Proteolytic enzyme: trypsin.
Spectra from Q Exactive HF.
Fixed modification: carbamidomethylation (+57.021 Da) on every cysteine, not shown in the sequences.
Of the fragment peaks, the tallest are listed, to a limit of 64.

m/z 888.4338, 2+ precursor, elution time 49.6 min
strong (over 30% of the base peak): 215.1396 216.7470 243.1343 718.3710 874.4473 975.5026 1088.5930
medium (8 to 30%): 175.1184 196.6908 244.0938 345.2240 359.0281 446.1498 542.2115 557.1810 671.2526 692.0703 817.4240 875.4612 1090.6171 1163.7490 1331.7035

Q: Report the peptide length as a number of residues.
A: 16 amino acid residues.

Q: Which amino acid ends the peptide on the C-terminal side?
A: Arginine, i.e. R.

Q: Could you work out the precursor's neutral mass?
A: A neutral mass of 1774.853 Da follows from (m/z − 1.00728) × 2.

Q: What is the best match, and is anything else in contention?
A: IESDNELTGVCNVAVR
Conf.: firm

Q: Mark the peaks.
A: y_1 175.1184 | a_2 215.1396 | b_2 243.1343 | int(NE) 244.0938 | y_3 345.2240 | int(ESDN) 446.1498 | b_5-NH3 542.2115 | b_6-NH3 671.2526 | y_6 718.3710 | y_7 817.4240 | y_8 874.4473 | y_9 975.5026 | y_10 1088.5930

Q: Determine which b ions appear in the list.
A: b2.